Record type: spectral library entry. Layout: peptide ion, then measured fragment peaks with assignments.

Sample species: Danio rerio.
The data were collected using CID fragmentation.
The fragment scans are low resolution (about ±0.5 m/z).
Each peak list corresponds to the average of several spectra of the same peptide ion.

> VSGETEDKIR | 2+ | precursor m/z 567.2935
175.00   12 (y1)
186.80   7
274.00   8
288.20   13 (y2)
380.60   9
381.20   22 (y6^2)
416.40   65 (y3)
417.40   15 (y3 M+1)
436.80   10
445.60   13
451.80   12
452.80   14
453.80   8
465.40   13
465.80   10
466.20   9
474.20   65 (b5)
474.80   48
475.20   12
508.80   30
509.20   10
509.60   8
513.40   10 (y4-18)
514.20   11
517.80   100 (y9^2)
518.20   70
518.80   18
519.20   11
521.80   8
522.20   11
522.80   14
523.20   8
527.00   10
531.40   34 (y4)
532.20   11
533.20   8
535.20   8
540.20   8
540.80   19
541.20   12
545.80   12
548.40   7
548.80   9
549.20   13
549.80   24
557.00   13
558.20   63 (precursor-18^2)
558.80   51
559.20   16
559.80   7
601.20   7
660.40   17 (y5)
661.40   9 (y5 M+1)
700.20   11 (b7-18)
701.20   8
718.20   16 (b7)
719.20   8 (b7 M+1)
761.60   43 (y6)
762.40   19 (y6 M+1)
763.40   8
941.40   8 (b9-18)
947.40   21 (y8)
948.40   9 (y8 M+1)
959.40   10 (b9)
Match probability: 0.99

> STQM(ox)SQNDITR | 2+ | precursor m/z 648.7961
276.00   19 (y2)
389.20   17 (y3)
390.40   8
428.20   9
446.40   7
497.20   7
504.40   14 (y4)
538.00   18
545.80   27
546.40   11
546.80   18
547.20   11
551.20   9 (b5)
554.80   21 (y9^2)
555.20   10
555.60   8
589.40   7
590.00   13
591.80   9
594.40   7
595.20   12
596.40   10
599.00   9
600.20   13
605.20   17 (y10^2)
608.60   9
609.20   10
612.60   11
613.20   15
613.80   15
615.20   8
618.20   23 (y5)
619.20   14
620.00   11
621.80   12
622.40   28
622.80   18
623.80   13
627.40   9
628.80   7
629.40   10
629.80   7
630.80   44
631.40   43
631.80   16
632.20   22
632.80   14
637.20   9
638.40   8
639.80   100 (precursor-18^2)
640.20   37
640.80   28
641.20   12
651.80   13
746.20   7 (y6)
793.40   15 (b7)
833.40   24 (y7)
834.60   9 (y7 M+1)
835.20   8
980.40   17 (y8)
981.40   8 (y8 M+1)
1014.80   8
1021.40   11 (b9)
1091.60   10
Match probability: 0.99